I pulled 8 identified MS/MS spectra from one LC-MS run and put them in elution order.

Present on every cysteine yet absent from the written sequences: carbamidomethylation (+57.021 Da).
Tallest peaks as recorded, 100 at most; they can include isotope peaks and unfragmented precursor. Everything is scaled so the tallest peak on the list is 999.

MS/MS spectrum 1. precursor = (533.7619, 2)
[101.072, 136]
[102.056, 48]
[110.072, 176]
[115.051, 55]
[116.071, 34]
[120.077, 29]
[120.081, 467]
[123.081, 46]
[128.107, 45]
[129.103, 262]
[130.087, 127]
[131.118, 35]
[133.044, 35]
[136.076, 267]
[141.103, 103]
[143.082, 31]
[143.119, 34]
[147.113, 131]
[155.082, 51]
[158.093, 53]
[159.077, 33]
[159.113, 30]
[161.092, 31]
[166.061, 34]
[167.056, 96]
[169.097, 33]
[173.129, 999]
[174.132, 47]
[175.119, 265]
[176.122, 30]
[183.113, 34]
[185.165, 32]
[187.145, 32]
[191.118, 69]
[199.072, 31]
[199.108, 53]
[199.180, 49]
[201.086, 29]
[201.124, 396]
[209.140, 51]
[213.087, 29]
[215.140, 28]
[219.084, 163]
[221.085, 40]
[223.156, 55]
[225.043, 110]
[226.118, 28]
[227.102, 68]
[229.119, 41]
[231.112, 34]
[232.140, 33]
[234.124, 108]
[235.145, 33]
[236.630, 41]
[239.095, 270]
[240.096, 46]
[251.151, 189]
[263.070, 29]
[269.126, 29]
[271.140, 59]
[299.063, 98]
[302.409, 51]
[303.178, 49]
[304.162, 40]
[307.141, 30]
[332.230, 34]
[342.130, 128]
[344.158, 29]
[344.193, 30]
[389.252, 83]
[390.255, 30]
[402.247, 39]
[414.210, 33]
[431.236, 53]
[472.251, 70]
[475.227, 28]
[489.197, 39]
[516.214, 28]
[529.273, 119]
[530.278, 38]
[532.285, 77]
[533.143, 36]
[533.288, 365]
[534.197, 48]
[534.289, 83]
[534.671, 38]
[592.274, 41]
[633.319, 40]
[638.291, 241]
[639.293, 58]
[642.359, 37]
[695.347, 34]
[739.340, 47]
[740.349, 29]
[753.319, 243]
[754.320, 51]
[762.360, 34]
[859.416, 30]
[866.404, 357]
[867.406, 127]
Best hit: TVIDYNGER [0.90]
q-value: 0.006
Protein match: Protein disulfide-isomerase (P4HB, P07237)
Organism: Homo sapiens
Interpreted peaks: 175.119 y1; 304.162 y2; 475.227 y4; 638.291 y5; 753.319 y6; 866.404 y7; 201.124 b2; 158.093 y1-NH3; 344.158 y3-NH3; 183.113 b2-H2O; 173.129 a2; 102.056 immonium E; 136.076 immonium Y; 174.132 a2 13C; 176.122 y1 13C; 639.293 y5 13C; 754.320 y6 13C; 867.406 y7 13C

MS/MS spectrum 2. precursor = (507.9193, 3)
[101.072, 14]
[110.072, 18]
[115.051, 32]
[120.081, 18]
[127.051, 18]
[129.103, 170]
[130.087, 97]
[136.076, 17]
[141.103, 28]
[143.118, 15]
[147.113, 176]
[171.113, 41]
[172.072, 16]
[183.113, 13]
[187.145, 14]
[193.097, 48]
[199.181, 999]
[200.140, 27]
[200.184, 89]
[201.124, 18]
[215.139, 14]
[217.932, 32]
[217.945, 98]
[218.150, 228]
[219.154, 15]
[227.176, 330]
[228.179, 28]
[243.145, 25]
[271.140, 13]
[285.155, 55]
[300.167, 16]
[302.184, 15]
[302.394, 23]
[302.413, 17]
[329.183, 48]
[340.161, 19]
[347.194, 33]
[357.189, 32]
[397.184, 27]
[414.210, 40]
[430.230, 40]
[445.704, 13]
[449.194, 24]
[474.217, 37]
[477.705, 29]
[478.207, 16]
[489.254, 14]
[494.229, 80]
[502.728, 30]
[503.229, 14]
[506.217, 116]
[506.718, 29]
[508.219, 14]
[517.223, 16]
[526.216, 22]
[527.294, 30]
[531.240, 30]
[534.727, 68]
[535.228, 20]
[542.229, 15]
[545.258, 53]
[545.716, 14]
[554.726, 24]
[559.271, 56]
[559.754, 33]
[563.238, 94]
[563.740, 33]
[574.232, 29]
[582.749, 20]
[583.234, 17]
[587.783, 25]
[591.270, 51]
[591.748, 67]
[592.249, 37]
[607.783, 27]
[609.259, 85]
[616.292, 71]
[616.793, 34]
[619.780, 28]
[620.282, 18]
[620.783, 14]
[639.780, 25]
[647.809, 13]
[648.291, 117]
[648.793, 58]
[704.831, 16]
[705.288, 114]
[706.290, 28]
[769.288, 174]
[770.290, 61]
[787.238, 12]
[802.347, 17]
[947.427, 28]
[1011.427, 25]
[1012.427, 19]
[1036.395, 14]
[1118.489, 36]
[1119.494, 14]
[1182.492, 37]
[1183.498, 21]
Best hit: LLLGNK(+114.04)CDM(+15.99)EAK [0.99]
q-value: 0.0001
Protein match: Ras-related protein Rab-13 (RAB13, P51153)
Organism: Homo sapiens
Interpreted peaks: 147.113 y1; 218.150 y2; 347.194 y3; 494.229 y4; 609.259 y5; 769.288 y6; 1011.427 y7; 506.217 y7^2; 563.238 y8^2; 1182.492 y9; 591.748 y9^2; 648.291 y10^2; 704.831 y11^2; 227.176 b2; 129.103 y1-H2O; 130.087 y1-NH3; 200.140 y2-H2O; 201.124 y2-NH3; 329.183 y3-H2O; 430.230 y4-CH4SO; 545.258 y5-CH4SO; 705.288 y6-CH4SO; 947.427 y7-CH4SO; 474.217 y7-CH4SO^2; 531.240 y8-CH4SO^2; 554.726 y8-NH3^2; 1118.489 y9-CH4SO; 559.754 y9-CH4SO^2; 582.749 y9-H2O^2; 583.234 y9-NH3^2; 616.292 y10-CH4SO^2; 639.780 y10-NH3^2; 199.181 a2; 143.118 internal LG-CO; 171.113 internal LG; 172.072 internal GN; 285.155 internal LGN; 357.189 internal NK(+114.04); 414.210 internal GNK(+114.04); 517.223 internal NK(+114.04)C; 527.294 internal LGNK(+114.04); 200.184 a2 13C; 219.154 y2 13C; 228.179 b2 13C; 506.718 y7^2 13C; 563.740 y8^2 13C; 592.249 y9^2 13C; 616.793 y10-CH4SO^2 13C; 648.793 y10^2 13C; 706.290 y6-CH4SO 13C; 770.290 y6 13C; 1012.427 y7 13C; 1119.494 y9-CH4SO 13C; 1183.498 y9 13C

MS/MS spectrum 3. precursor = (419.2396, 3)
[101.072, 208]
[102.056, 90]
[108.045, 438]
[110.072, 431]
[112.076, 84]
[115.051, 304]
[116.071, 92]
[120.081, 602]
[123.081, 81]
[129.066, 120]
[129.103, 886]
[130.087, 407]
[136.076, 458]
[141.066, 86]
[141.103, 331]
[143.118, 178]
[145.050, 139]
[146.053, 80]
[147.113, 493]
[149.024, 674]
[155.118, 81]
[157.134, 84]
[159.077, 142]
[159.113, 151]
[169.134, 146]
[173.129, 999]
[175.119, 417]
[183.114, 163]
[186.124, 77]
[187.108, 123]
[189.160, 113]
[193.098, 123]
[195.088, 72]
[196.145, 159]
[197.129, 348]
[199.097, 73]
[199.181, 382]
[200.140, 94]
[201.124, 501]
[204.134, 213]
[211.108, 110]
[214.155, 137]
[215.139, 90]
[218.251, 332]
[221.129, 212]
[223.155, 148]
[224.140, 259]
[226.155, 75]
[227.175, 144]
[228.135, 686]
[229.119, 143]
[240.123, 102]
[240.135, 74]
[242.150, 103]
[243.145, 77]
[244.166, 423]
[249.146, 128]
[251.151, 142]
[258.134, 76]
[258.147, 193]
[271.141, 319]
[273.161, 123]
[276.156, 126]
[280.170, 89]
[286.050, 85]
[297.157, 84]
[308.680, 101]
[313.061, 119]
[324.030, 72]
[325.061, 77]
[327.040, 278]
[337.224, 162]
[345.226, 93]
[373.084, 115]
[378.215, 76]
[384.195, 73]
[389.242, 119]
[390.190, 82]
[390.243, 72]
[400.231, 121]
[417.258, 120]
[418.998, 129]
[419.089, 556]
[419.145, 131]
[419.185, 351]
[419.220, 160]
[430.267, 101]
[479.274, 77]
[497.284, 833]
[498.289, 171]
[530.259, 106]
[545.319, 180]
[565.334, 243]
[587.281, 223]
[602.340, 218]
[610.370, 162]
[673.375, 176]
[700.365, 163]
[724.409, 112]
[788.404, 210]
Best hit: QLIIDAGQK(+114.04)R [0.90]
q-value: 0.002
Protein match: N-acetyltransferase ESCO1 (ESCO1, Q5FWF5)
Organism: Homo sapiens
Interpreted peaks: 175.119 y1; 417.258 y2; 545.319 y3; 273.161 y3^2; 602.340 y4; 673.375 y5; 788.404 y6; 242.150 b2; 400.231 y2-NH3; 224.140 b2-H2O; 337.224 b3-H2O; 565.334 b5-H2O; 101.072 a1; 214.155 a2

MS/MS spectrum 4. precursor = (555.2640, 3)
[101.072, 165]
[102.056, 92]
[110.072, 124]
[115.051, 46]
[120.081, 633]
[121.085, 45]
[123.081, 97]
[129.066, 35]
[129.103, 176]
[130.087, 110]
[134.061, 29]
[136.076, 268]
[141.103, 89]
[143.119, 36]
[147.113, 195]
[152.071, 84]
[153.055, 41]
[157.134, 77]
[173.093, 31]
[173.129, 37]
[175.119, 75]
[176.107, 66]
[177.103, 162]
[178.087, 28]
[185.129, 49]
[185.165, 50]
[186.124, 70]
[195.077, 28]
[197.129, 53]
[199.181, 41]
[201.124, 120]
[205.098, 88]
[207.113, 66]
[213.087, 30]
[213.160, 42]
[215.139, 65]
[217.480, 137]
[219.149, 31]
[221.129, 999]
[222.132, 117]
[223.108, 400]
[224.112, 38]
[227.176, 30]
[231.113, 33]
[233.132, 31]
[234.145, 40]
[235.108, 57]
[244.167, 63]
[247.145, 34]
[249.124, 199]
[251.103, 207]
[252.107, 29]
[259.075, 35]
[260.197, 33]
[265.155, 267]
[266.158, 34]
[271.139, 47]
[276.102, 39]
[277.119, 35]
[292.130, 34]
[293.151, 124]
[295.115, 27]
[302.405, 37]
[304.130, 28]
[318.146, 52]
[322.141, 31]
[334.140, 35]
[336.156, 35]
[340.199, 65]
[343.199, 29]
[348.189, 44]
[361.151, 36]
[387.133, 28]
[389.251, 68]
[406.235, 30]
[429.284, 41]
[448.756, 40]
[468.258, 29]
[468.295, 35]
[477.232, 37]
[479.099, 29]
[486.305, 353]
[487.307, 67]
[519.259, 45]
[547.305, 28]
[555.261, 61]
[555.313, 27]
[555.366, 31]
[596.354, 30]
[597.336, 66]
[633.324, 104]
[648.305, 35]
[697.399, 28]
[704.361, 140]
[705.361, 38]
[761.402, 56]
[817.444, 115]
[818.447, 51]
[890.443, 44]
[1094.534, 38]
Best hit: TFSYAGFEM(+15.99)QPK(+114.04)K [0.99]
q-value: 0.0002
Protein match: T-complex protein 1 subunit eta (CCT7, Q99832)
Organism: Homo sapiens
Interpreted peaks: 147.113 y1; 389.251 y2; 486.305 y3; 761.402 y5; 890.443 y6; 519.259 y7^2; 1094.534 y8; 249.124 b2; 336.156 b3; 129.103 y1-H2O; 130.087 y1-NH3; 468.295 y3-H2O; 596.354 y4-H2O; 597.336 y4-NH3; 697.399 y5-CH4SO; 231.113 b2-H2O; 318.146 b3-H2O; 221.129 a2; 292.130 internal YAG; 304.130 internal SYA-H2O; 322.141 internal SYA; 334.140 internal GFE; 468.258 internal QPK(+114.04); 101.072 immonium Q; 102.056 immonium E; 120.081 immonium F; 136.076 immonium Y; 121.085 immonium F 13C; 222.132 a2 13C; 487.307 y3 13C

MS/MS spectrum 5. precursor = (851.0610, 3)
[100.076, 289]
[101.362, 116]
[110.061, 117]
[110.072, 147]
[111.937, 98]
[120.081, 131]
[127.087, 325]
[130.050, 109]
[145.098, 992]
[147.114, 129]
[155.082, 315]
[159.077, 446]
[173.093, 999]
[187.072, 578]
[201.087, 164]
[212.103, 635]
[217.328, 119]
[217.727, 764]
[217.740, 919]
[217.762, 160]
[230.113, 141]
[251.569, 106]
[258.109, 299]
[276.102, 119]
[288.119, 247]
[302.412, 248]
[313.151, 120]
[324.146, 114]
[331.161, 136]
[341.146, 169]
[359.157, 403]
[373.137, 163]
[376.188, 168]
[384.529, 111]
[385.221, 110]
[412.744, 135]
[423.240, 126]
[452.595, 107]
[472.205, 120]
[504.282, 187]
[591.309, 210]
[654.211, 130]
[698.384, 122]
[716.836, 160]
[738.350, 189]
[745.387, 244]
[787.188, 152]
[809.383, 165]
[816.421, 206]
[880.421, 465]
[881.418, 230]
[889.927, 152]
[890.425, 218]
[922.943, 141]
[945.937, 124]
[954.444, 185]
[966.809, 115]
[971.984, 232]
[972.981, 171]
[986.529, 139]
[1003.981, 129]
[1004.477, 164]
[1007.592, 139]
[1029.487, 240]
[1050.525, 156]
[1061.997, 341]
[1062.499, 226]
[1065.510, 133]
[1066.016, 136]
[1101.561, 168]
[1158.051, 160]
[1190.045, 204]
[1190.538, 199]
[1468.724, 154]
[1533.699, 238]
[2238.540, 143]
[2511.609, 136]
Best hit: ATGEADVEFVTHEDAVAAM(+15.99)SK(+114.04)DK [0.95]
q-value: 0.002
Protein match: Heterogeneous nuclear ribonucleoprotein H3 (HNRNPH3, P31942)
Organism: Homo sapiens
Interpreted peaks: 147.114 y1; 504.282 y3; 591.309 y4; 738.350 y5; 809.383 y6; 880.421 y7; 1050.525 y9; 889.927 y15^2; 954.444 y16^2; 1003.981 y17^2; 1190.045 y21^2; 173.093 b2; 230.113 b3; 359.157 b4; 745.387 y6-CH4SO; 816.421 y7-CH4SO; 986.529 y9-CH4SO; 1101.561 y10-CH4SO; 945.937 y16-NH3^2; 971.984 y17-CH4SO^2; 1158.051 y21-CH4SO^2; 155.082 b2-H2O; 212.103 b3-H2O; 341.146 b4-H2O; 145.098 a2; 331.161 a4; 258.109 internal GEA; 288.119 internal TGE; 373.137 internal GEAD; 376.188 internal VEF; 110.072 immonium H; 120.081 immonium F; 881.418 y7 13C; 890.425 y15^2 13C; 1004.477 y17^2 13C; 1190.538 y21^2 13C

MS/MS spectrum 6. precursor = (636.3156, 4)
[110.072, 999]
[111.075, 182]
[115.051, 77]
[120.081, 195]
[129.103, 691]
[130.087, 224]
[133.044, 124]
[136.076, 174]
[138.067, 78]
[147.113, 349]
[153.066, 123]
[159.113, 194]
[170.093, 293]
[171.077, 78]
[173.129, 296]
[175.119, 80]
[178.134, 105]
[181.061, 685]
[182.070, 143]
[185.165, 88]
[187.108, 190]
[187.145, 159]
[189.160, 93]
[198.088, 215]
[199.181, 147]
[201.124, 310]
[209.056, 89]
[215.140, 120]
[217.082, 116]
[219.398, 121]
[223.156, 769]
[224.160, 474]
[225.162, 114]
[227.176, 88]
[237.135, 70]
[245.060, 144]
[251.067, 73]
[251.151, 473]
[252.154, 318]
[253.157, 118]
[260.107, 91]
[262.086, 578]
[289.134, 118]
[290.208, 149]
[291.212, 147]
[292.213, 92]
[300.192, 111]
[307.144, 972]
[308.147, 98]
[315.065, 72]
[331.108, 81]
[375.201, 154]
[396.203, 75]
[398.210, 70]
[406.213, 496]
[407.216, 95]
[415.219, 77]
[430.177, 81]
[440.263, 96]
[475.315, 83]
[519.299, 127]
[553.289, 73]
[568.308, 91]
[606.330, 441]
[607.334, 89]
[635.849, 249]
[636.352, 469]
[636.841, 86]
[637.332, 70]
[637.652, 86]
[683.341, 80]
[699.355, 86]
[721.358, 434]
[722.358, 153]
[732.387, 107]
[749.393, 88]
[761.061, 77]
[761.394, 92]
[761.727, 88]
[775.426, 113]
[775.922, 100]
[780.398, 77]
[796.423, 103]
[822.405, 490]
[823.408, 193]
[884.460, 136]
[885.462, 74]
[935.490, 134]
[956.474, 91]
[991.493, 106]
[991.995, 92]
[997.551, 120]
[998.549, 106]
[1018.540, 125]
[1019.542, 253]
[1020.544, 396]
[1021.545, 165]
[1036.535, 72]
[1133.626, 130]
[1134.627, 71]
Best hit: NM(+15.99)SVIAHVDHGK(+114.04)STLTDSLVCK [0.99]
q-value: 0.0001
Protein match: Elongation factor 2 (EEF2, P13639)
Organism: Homo sapiens
Interpreted peaks: 147.113 y1; 307.144 y2; 406.213 y3; 519.299 y4; 606.330 y5; 721.358 y6; 822.405 y7; 935.490 y8; 1036.535 y9; 780.398 y13^2; 991.493 y17^2; 761.061 y20^3; 262.086 b2; 129.103 y1-H2O; 130.087 y1-NH3; 289.134 y2-H2O; 553.289 y10-H2O^2; 198.088 b2-CH4SO; 245.060 b2-NH3; 331.108 b3-H2O; 430.177 b4-H2O; 568.308 b6-CH4SO; 300.192 internal SVI; 415.219 internal DSLV; 110.072 immonium H; 133.044 immonium C(cam); 111.075 immonium H 13C; 308.147 y2 13C; 407.216 y3 13C; 607.334 y5 13C; 722.358 y6 13C; 761.394 y20^3 13C; 761.727 y20^3 13C2; 823.408 y7 13C; 991.995 y17^2 13C

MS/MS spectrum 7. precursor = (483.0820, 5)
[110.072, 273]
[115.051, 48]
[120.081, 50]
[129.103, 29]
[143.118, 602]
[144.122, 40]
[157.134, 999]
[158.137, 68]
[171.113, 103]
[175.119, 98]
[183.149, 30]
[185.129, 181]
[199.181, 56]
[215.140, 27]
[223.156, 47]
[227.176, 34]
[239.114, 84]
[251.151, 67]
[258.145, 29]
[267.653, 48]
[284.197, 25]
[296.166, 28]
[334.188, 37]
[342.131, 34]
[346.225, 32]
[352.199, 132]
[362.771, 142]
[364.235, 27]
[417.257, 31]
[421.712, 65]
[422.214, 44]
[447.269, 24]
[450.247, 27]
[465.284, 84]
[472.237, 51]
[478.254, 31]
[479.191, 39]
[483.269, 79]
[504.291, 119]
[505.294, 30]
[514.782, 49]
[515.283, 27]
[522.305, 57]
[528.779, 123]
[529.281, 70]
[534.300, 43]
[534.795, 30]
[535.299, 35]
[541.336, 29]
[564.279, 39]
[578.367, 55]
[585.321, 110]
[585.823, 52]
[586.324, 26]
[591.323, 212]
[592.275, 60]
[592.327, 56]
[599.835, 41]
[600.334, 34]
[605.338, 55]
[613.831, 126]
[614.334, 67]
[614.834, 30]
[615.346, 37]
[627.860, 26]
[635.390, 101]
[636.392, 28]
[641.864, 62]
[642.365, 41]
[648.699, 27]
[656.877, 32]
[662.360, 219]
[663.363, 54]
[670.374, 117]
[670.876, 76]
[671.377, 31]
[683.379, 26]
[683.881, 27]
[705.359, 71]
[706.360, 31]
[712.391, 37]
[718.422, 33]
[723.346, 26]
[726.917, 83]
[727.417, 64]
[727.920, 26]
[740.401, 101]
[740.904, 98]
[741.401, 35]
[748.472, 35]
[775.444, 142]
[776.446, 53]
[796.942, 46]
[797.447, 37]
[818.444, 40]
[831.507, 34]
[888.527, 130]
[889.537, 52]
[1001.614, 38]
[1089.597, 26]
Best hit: AIGIITHILPEDHLLLASSK(+114.04)R [0.99]
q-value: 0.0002
Protein match: Amyloid protein-binding protein 2 (APPBP2, Q92624)
Organism: Homo sapiens
Interpreted peaks: 175.119 y1; 417.257 y2; 504.291 y3; 591.323 y4; 296.166 y4^2; 662.360 y5; 775.444 y6; 888.527 y7; 1001.614 y8; 740.401 y12^2; 796.942 y13^2; 648.699 y16^3; 185.129 b2; 157.134 a2; 284.197 internal IGI; 334.188 internal ITH-H2O; 342.131 internal PED; 352.199 internal ITH; 364.235 internal HIL; 465.284 internal IITH; 479.191 internal PEDH; 592.275 internal PEDHL; 705.359 internal PEDHLL; 110.072 immonium H; 158.137 a2 13C; 505.294 y3 13C; 592.327 y4 13C; 663.363 y5 13C; 706.360 internal PEDHLL 13C; 740.904 y12^2 13C; 741.401 y12^2 13C2; 776.446 y6 13C; 797.447 y13^2 13C; 889.537 y7 13C

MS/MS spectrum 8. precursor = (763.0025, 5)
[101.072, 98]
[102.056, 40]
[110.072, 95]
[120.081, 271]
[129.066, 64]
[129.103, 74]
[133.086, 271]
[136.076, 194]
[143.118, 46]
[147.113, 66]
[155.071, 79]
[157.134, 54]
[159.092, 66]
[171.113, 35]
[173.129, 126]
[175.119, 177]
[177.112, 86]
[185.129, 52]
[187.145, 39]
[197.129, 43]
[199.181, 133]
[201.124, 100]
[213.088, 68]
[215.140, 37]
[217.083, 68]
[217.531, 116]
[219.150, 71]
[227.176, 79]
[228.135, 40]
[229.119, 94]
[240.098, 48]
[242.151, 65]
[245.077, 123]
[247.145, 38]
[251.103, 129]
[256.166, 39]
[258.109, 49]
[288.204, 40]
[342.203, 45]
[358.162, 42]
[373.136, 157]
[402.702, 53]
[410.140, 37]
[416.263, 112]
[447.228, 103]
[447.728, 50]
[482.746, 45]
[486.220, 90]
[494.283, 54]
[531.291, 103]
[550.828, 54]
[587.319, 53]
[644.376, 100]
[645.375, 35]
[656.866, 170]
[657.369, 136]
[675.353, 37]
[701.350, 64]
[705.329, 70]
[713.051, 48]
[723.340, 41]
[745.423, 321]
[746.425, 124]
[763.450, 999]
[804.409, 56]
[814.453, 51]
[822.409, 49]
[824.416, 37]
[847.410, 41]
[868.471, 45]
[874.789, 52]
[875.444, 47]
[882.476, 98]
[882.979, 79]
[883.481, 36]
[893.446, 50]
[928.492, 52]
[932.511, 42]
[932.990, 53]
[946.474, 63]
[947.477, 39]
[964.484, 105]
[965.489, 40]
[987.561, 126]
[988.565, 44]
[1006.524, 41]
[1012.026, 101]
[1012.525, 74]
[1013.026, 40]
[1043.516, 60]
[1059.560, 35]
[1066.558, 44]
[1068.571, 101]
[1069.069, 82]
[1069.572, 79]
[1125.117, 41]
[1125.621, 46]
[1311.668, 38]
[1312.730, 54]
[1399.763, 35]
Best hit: VFDM(+15.99)LTVAALIDEQILCVHGGLSPDIK(+114.04)TLDQIR [0.99]
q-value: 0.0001
Protein match: Serine/threonine-protein phosphatase 6 catalytic subunit (PPP6C, O00743)
Organism: Homo sapiens
Interpreted peaks: 175.119 y1; 288.204 y2; 416.263 y3; 531.291 y4; 644.376 y5; 745.423 y6; 987.561 y7; 494.283 y7^2; 550.828 y8^2; 1312.730 y10; 656.866 y10^2; 1399.763 y11; 882.476 y15^2; 1012.026 y17^2; 1068.571 y18^2; 1125.117 y19^2; 247.145 b2; 723.340 b6; 822.409 b7; 893.446 b8; 964.484 b9; 705.329 b6-H2O; 875.444 b8-H2O; 946.474 b9-H2O; 1059.560 b10-H2O; 219.150 a2; 228.135 internal GGL; 242.151 internal VAA; 256.166 internal AAL; 342.203 internal LID; 358.162 internal IDE; 373.136 internal DEQ; 410.140 internal FDM(+15.99); 486.220 internal IDEQ; 101.072 immonium Q; 102.056 immonium E; 110.072 immonium H; 120.081 immonium F; 645.375 y5 13C; 657.369 y10^2 13C; 746.425 y6 13C; 882.979 y15^2 13C; 883.481 y15^2 13C2; 947.477 b9-H2O 13C; 965.489 b9 13C; 988.565 y7 13C; 1012.525 y17^2 13C; 1013.026 y17^2 13C2; 1069.069 y18^2 13C; 1069.572 y18^2 13C2; 1125.621 y19^2 13C

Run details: The material is from Homo sapiens. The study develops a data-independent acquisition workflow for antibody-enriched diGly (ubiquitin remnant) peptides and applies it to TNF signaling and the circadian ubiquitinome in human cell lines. Conditions of this sample: strain: U2OS; material: cells; treatment: MG132 (proteasome inhibitor); dose: 10 µM; time: 4 h; medium: DMEM with 10% fetal bovine serum; extract: diGly (K-ε-GG) antibody enrichment; fraction: pool P1. Digested with trypsin. MS/MS on Q Exactive, fragmentation by HCD.